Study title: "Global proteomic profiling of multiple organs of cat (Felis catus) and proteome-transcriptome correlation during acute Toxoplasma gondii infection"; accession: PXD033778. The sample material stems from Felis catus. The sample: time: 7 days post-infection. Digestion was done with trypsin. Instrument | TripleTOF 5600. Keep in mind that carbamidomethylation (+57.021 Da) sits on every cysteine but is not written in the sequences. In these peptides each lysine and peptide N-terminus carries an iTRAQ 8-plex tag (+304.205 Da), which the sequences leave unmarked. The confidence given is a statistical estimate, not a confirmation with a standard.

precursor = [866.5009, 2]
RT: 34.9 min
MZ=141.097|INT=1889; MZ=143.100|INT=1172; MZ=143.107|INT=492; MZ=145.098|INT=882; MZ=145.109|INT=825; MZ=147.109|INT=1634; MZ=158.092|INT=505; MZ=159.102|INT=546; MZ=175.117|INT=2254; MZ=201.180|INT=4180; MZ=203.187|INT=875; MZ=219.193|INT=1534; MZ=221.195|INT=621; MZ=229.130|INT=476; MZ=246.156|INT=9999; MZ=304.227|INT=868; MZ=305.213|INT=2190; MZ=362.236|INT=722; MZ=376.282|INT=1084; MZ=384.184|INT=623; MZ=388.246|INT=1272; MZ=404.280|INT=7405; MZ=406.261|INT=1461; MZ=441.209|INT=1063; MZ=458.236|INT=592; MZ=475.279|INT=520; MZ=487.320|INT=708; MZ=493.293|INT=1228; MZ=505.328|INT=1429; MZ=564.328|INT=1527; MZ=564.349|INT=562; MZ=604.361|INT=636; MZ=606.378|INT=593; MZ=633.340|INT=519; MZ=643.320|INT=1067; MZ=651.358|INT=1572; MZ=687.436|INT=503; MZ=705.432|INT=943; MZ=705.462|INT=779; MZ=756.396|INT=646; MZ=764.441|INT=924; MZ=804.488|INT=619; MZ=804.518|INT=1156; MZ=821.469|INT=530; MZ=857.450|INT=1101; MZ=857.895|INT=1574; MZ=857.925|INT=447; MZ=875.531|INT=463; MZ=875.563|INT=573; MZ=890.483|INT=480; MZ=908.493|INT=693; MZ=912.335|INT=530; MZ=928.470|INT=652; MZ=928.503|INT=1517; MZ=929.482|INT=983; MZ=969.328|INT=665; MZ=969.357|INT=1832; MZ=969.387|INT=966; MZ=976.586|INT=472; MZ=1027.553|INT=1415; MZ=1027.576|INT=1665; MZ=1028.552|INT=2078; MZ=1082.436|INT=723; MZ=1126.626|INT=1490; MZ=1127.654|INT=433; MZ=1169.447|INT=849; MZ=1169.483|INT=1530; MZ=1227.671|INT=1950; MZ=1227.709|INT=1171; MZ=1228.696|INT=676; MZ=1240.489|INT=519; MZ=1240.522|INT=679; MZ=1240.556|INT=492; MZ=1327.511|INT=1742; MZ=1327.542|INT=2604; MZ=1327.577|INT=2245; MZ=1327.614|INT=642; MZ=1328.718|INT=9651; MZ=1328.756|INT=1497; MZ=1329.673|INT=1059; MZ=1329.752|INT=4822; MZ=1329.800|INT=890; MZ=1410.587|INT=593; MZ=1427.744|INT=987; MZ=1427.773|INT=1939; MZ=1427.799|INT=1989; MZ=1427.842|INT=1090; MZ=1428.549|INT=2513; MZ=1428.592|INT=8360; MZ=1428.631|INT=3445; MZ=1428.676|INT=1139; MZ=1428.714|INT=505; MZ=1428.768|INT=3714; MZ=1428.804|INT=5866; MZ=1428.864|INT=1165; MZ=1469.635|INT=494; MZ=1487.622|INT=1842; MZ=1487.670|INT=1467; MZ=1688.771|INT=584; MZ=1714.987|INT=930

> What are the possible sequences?
VTTVVATLGQGPER, confident, 99%

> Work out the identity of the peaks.
  1328.718 y13
  404.280 b1
  175.117 y1
  305.213 cleaved tag
  1227.671 y12
  1126.626 y11
  505.328 b2
  1027.553 y10
  1428.864 b12
  804.518 b5
  857.450 y8
  376.282 a1
  643.320 y6
  441.209 y4-NH3
  705.432 b4
  487.320 b2-H2O
  928.470 y9
  756.396 y7
  384.184 y3-NH3
  606.378 b3
  458.236 y4
  875.563 b6
  158.092 y1-NH3
  687.436 b4-H2O
  976.586 b7

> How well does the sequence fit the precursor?
Using the theoretical m/z of 866.4990, one obtains an error of +2.2 ppm.